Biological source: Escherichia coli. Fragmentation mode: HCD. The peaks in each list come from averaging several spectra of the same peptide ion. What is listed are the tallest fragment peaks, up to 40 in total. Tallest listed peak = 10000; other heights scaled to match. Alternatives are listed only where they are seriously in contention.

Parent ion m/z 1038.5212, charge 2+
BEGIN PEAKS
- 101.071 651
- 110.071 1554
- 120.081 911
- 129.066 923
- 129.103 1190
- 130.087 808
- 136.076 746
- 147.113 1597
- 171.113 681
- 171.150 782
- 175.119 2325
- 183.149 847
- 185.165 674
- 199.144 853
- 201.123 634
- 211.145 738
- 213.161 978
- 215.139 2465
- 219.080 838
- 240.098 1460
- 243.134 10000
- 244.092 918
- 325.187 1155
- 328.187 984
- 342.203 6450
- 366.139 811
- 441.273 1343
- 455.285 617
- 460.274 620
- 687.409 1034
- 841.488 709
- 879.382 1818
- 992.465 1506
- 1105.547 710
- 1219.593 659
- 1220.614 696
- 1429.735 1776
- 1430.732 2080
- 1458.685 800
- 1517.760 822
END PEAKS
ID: IEVVIAN(+0.98)NDAM(+15.99)AMGAVEALK
Probability correct: 35%
Not ruled out: IEVVIAN(+0.98)NDAMAM(+15.99)GAVEALK (prob. 30%); IEVVIANN(+0.98)DAMAM(+15.99)GAVEALK (prob. 25%)
These differ only in where the modification sits.
Peak labels (best match):
243.134 → b2
342.203 → b3
215.139 → a2
147.113 → y1
441.273 → b4
129.103 → y1-H2O
687.409 → y7
328.187 → int. EVV
213.161 → int. VI
129.066 → int. GA
199.144 → int. VV
219.080 → int. AM(+15.99)
130.087 → y1-NH3
1458.685 → y15-CH4SO
171.150 → int. VV-CO
171.113 → int. AV
185.165 → int. VI-CO
101.071 → int. GA-CO
460.274 → y4